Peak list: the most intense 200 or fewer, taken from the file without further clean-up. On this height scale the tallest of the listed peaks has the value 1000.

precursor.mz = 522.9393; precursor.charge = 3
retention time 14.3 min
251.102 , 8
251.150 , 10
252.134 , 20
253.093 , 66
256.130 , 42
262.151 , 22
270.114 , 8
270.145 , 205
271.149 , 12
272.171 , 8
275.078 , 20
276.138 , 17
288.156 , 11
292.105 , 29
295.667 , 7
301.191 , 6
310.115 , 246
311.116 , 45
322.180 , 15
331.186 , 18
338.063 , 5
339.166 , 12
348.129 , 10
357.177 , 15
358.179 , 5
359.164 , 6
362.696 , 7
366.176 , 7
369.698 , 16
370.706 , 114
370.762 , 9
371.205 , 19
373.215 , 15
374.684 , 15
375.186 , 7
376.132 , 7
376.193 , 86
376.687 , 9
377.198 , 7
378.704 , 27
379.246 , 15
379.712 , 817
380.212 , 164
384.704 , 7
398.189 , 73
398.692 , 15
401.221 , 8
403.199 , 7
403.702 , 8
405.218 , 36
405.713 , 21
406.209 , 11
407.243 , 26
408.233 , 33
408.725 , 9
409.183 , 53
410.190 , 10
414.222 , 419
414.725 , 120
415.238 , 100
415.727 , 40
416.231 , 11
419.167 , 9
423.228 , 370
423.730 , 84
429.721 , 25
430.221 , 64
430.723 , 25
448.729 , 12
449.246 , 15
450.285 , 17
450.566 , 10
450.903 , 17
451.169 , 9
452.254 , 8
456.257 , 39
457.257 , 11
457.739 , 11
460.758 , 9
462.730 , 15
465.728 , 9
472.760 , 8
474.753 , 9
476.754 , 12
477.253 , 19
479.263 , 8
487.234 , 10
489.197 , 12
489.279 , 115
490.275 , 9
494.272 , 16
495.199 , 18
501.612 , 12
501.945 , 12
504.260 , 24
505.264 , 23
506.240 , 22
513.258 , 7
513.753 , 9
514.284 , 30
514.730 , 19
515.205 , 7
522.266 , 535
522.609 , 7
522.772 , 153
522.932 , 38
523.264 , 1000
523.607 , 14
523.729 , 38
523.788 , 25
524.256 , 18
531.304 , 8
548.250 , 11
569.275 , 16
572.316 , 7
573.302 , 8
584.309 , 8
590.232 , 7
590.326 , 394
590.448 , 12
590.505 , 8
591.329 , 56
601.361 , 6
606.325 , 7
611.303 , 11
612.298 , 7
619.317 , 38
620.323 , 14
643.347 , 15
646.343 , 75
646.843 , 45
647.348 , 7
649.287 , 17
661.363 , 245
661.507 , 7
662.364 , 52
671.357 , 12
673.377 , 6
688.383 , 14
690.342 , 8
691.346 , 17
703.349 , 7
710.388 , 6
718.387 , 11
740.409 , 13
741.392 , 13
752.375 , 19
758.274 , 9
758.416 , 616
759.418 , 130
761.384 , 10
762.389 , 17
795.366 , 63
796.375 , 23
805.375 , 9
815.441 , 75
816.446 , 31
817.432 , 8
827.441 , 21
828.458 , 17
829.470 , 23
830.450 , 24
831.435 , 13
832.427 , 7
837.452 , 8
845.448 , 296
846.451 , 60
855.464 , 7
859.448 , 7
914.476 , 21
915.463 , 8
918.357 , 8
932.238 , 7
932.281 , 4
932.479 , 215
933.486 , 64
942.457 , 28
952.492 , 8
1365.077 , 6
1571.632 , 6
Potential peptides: {"M(+15.99)KPEIHPVYPPSR": "90%"}
Formula: C71H111N19O19S
Theoretical neutral mass: 1565.8024 Da
Bonds covered: 8 of 12
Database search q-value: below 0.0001
Protein: Large ribosomal subunit protein bL31 (rpmE, Q1D230)
Position in protein: 1-13
Protein's organism: Myxococcus xanthus
Measured neutral mass: 1565.796 Da
Residues whose order the peaks leave open: P3-I5, S12-R13
Peak annotations: 262.151 -> y2 | 276.138 -> b2 | 456.257 -> y4 | 457.257 -> y4 13C | 474.753 -> b8²⁺ | 476.754 -> y8²⁺ | 501.612 -> precursor-CH4SO³⁺ | 501.945 -> precursor-CH4SO³⁺ 13C | 619.317 -> y5 | 620.323 -> y5 13C | 646.343 -> y11²⁺ | 646.843 -> y11²⁺ 13C | 647.348 -> y11²⁺ 13C2 | 710.388 -> y12²⁺ | 718.387 -> y6 | 752.375 -> b6 | 815.441 -> y7 | 816.446 -> y7 13C | 952.492 -> y8
Another precursor seems to contribute: LSSPATLNSR, 2+, precursor 523.28. Ions: 288.156 -> b3 | 376.193 -> y3 | 489.279 -> y4 | 590.326 -> y5 | 661.363 -> y6 | 758.416 -> y7 | 845.448 -> y8 | 932.479 -> y9

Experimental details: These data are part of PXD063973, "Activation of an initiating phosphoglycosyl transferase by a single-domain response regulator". Derived from Myxococcus xanthus DK 1622. The proteins underwent trypsin digestion. Acquired on Orbitrap Exploris 480 with HCD.